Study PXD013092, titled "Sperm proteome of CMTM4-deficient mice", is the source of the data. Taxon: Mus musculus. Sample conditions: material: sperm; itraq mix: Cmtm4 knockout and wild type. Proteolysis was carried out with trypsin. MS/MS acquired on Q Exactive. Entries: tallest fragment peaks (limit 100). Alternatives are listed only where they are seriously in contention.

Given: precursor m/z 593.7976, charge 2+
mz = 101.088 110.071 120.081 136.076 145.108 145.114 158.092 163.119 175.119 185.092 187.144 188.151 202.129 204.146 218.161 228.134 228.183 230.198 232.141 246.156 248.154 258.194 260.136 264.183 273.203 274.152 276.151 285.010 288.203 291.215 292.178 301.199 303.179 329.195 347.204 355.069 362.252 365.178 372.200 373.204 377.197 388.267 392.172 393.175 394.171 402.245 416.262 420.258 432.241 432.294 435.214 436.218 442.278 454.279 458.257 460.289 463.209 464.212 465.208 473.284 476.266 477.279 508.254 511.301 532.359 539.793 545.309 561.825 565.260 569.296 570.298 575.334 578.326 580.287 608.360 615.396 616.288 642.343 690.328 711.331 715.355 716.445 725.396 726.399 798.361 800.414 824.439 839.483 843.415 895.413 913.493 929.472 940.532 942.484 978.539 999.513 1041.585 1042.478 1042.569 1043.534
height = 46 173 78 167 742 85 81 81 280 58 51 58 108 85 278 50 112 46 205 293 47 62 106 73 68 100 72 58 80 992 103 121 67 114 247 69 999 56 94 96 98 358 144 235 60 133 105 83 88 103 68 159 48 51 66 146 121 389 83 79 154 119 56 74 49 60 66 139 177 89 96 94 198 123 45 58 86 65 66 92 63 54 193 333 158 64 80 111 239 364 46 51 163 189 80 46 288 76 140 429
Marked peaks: imm(F) (120.081), cleaved tag (145.108), a1 (264.183), y1-H2O (273.203), y1 (291.215), b1 (292.178), y2-H2O (402.245), y2 (420.258), b3-H2O (458.257), b3 (476.266), y3 (580.287), y4 (711.331), y5 (798.361), y6 (895.413)
Peptide call: (itraq4)-FPSMC(cam)EK(itraq4)
ID confidence: firm, 99%
Error: +3.4 ppm
Intensity explained: 22%
Bond coverage: 6 of 6
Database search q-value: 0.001
Precursor neutral mass: 1185.581 Da